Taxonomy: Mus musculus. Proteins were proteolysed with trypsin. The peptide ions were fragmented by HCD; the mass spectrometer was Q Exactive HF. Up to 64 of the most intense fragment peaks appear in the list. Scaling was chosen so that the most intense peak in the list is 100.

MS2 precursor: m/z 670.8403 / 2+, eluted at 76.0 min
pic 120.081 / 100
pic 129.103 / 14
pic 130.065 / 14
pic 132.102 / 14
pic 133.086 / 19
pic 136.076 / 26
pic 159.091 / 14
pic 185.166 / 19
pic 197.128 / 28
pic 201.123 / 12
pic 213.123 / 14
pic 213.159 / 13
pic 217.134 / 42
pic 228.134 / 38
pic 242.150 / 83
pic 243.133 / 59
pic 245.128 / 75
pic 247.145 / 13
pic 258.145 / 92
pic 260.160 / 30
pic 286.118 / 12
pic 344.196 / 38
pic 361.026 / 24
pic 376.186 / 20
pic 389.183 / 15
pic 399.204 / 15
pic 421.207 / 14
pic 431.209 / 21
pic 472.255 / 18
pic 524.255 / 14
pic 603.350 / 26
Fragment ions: 132.102: y1, 260.160: y2, 603.350: y5, 258.145: b3, 389.183: b4, 242.150: y2-H2O, 243.133: y2-NH3, 217.134: internal PF-CO, 228.134: internal VQ, 245.128: internal PF, 247.145: internal FV, 344.196: internal PFV, 431.209: internal WPF, 472.255: internal PFVQ, 120.081: immonium F, 136.076: immonium Y, 159.091: immonium W
Putative peptide: SGLMYWPFVQL [secure]
Modified residues: none
Monoisotopic mass: 1339.6635 Da
Precursor mass error: +1.9 ppm
Bond coverage: 5 of 10
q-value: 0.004
From protein: Mpv17-like protein (Mpv17l, Q99MS3)
Position in protein: 128-138
Observed mass: 1339.666 Da